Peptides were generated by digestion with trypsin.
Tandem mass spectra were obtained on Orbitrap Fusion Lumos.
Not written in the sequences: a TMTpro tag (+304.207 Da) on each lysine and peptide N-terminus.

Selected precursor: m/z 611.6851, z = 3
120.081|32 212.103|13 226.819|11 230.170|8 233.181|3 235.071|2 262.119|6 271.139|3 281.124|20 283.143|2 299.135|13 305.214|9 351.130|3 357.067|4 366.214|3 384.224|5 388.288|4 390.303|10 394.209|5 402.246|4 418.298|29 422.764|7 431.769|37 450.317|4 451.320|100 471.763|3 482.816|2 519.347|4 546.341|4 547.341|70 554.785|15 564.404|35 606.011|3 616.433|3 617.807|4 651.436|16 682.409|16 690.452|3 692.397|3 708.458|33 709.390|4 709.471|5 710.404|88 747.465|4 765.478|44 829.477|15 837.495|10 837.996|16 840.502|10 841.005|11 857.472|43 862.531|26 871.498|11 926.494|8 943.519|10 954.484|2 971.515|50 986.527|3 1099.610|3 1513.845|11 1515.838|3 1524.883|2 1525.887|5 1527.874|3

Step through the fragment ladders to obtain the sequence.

The 3+ precursor ion, m/z 611.6851, has neutral mass 1832.033 Da.

The y-ion series, read from the C-terminus, with a start of 19.018 (water plus a proton):
y1 451.320: +432.302 = K(+304.21)
y2 564.404: +113.084 = L/I
y3 651.436: +87.032 = S
y4 708.458: +57.022 = G
y5 765.478: +57.020 = G
y6 862.531: +97.053 = P
Whole peptide (MH+) minus the last y ion: 970.51 = an unread stretch

The b ions, taken from the N-terminus, build up from a proton (1.007):
b1 418.298: +417.291 = L/I with the terminal +304.21
b2 547.341: +129.043 = E
b3 710.404: +163.063 = Y
b4 857.472: +147.068 = F
b5 971.515: +114.043 = N

The match is the peptide IEYFNPGGSIK. Its calculated mass is 1832.033 Da. Caveat: nothing in these steps tells L from I.

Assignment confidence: 99%
Matched peaks: y1 +K 451.32, y2 +I 564.40, y3 +S 651.44, y4 +G 708.46, y5 +G 765.48, y6 +P 862.53, y6++ 431.77, b1 +I 418.30, b2 +E 547.34, b3 +Y 710.40, b4 +F 857.47, b5 +N 971.52, y4-H2O 690.45, y5-H2O 747.47, y6-H2O++ 422.76, b3-H2O 692.40, b5-NH3 954.48, a1 390.30, a2 519.35, a3 682.41, a4 829.48, a5 943.52, p-NH3+++ 606.01, internal NP 212.10, internal FN 262.12, internal PGGS 299.14, imm(F) 120.08, cleaved tag 305.21